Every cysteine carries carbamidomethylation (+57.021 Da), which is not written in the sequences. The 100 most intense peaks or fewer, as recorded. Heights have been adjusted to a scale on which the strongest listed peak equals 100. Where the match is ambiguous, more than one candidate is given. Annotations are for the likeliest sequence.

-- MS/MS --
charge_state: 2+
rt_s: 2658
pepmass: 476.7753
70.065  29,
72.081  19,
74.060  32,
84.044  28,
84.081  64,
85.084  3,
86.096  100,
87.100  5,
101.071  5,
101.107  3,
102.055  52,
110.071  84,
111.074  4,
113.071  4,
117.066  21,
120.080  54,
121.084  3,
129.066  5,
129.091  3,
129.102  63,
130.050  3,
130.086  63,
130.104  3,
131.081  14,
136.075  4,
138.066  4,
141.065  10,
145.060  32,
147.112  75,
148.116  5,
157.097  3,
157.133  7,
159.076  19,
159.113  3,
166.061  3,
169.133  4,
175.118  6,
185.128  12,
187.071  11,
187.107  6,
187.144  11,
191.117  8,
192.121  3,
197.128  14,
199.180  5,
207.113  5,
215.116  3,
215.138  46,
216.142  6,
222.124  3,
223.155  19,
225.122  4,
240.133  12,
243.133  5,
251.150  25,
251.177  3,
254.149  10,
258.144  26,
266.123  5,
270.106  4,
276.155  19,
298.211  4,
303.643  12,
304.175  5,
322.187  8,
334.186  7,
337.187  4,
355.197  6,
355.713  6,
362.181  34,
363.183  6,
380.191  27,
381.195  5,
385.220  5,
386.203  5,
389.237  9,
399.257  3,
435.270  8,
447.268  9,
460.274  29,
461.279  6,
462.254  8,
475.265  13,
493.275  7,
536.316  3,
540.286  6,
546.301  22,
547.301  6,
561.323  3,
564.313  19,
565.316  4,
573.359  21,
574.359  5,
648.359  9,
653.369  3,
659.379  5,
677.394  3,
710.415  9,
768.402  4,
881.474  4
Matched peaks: 147.112 y1 +K | 276.155 y2 +E | 389.237 y3 +L | 460.274 y4 +A | 573.359 y5 +I | 710.415 y6 +H | 355.713 y6(2+) | 243.133 b2 +EL | 380.191 b3 +H | 493.275 b4 +I | 564.313 b5 +A | 677.394 b6 +L | 129.102 y1-H2O | 130.086 y1-NH3 | 258.144 y2-H2O | 225.122 b2-H2O | 362.181 b3-H2O | 546.301 b5-H2O | 659.379 b6-H2O | 102.055 a1 | 215.138 a2 | 536.316 a5 | 157.133 int. IA-CO | 185.128 int. IA | 223.155 int. LH-CO | 251.150 int. LH | 298.211 int. IAL | 322.187 int. HIA | 435.270 int. LHIA | 84.044 imm E-H2O | 84.081 imm K-NH3 | 86.096 imm L/I | 101.107 imm K | 110.071 imm H | 85.084 imm K-NH3 13C | 87.100 imm L/I 13C | 111.074 imm H 13C | 130.104 y1-H2O 13C | 148.116 y1 13C | 216.142 a2 13C | 363.183 b3-H2O 13C | 381.195 b3 13C | 461.279 y4 13C | 547.301 b5-H2O 13C | 565.316 b5 13C | 574.359 y5 13C
Peptide matches:
- ELHIALEK 99%
Modified residues: none
Chemical formula: C43H73N11O13
Calculated monoisotopic mass: 951.5389 Da
Measured neutral mass: 951.536 Da
Order taken from the database: E1-L2

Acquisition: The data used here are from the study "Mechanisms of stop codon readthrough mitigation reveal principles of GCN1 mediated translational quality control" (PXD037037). Organisms in this study: Caenorhabditis elegans and Homo sapiens. Proteins were cut into peptides with trypsin. Mass spectrometer Q Exactive HF, fragmentation HCD.